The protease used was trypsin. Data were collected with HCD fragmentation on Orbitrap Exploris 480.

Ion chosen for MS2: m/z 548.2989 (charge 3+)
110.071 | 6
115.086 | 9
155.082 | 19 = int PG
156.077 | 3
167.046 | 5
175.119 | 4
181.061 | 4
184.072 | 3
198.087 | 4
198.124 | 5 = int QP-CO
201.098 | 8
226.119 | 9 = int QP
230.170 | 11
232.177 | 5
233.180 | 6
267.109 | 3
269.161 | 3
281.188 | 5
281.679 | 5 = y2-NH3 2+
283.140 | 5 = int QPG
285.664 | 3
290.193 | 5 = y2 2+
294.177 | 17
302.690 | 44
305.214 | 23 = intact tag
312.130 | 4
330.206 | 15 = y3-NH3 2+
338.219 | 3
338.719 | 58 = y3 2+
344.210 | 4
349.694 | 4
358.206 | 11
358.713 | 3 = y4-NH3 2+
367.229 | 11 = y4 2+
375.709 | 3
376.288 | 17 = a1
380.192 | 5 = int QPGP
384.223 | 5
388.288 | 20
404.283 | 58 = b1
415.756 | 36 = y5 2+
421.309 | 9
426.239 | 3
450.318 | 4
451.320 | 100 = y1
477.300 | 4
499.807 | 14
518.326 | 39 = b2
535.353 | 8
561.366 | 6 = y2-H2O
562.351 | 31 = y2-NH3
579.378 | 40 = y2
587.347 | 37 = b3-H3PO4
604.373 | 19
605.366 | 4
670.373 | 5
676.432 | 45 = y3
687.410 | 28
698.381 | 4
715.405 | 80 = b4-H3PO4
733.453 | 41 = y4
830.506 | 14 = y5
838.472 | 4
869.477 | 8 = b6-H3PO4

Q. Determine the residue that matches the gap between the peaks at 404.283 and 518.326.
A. Gap 114.043: asparagine (N), residue mass 114.043.

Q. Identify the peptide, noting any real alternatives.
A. (tmtpro)-VNS(ph)QPGPQK(tmtpro) [high, 99%]

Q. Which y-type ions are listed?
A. y1, y2, y3, y4 and y5.

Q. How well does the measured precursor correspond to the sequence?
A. Computed m/z 548.2985, giving +0.7 ppm error.